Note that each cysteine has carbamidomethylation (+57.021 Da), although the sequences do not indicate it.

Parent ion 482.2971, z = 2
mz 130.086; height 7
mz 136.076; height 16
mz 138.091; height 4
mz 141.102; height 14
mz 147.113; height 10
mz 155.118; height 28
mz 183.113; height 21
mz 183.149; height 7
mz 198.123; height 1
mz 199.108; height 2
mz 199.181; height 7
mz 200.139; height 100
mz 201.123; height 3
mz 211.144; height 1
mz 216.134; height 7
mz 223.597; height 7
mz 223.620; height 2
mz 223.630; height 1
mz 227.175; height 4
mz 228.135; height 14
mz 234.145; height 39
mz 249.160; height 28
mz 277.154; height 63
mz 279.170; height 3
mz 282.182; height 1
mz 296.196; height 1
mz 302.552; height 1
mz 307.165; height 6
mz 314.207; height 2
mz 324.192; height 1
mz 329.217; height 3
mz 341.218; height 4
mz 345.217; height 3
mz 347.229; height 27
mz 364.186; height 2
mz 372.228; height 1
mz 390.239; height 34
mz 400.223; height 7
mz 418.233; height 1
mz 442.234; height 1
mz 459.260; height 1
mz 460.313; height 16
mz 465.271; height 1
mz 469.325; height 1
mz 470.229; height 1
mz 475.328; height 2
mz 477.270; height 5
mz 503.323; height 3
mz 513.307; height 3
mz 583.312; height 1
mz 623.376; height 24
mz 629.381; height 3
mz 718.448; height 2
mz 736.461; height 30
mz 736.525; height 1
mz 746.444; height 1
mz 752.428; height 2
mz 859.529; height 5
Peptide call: NILYLISK
Confidence in the match: near certain
Modifications: none
Formula: C46H78N10O12
Cleavages seen: 6 of 7
Assigned peaks:
200.139: a2
277.154: internal-LY
234.145: y2
390.239: internal-ILY
736.461: y6
249.160: internal-LY-CO
347.229: y3
623.376: y5
183.113: internal-IS-H2O
460.313: y4
136.076: Y immonium
228.135: b2
147.113: y1
130.086: y1-NH3
199.181: internal-IL-CO
216.134: y2-H2O
477.270: internal-YLIS
227.175: internal-IL
341.218: b3
201.123: internal-IS
503.323: internal-ILYL
329.217: y3-H2O
314.207: internal-LIS
718.448: y6-H2O
296.196: internal-LIS-H2O
324.192: b3-NH3

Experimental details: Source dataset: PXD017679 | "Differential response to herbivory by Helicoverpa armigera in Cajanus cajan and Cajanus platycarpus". Derived from Cajanus cajan. Sample details: material: leaf. Digestion: trypsin. The data come from Q Exactive HF.